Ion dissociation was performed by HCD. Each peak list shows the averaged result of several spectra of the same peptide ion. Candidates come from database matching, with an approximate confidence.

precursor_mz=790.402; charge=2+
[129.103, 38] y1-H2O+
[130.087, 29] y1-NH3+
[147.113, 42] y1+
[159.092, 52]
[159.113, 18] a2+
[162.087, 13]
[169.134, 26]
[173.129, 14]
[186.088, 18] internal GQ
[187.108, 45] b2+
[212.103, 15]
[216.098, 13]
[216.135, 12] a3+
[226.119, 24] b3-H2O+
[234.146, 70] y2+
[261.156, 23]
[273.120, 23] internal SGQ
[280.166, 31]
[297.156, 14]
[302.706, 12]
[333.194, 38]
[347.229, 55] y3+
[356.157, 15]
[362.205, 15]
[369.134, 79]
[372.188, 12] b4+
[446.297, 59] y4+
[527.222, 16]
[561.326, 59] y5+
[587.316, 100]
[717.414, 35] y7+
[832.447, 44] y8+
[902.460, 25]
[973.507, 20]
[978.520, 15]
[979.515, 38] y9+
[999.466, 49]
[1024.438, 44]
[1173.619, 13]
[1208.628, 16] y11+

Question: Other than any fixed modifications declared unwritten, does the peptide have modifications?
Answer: Yes. Reportable: deamidation on N8 and deamidation on N11.

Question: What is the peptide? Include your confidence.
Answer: VSGQTQFN[Deamidated]GVN[Deamidated]VLSK
Reliability: 0.99

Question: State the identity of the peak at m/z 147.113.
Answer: The ion y1+ gives the peak at m/z 147.113; it corresponds to the last residue (K), charge 1+.

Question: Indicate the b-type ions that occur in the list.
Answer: b2 and b4.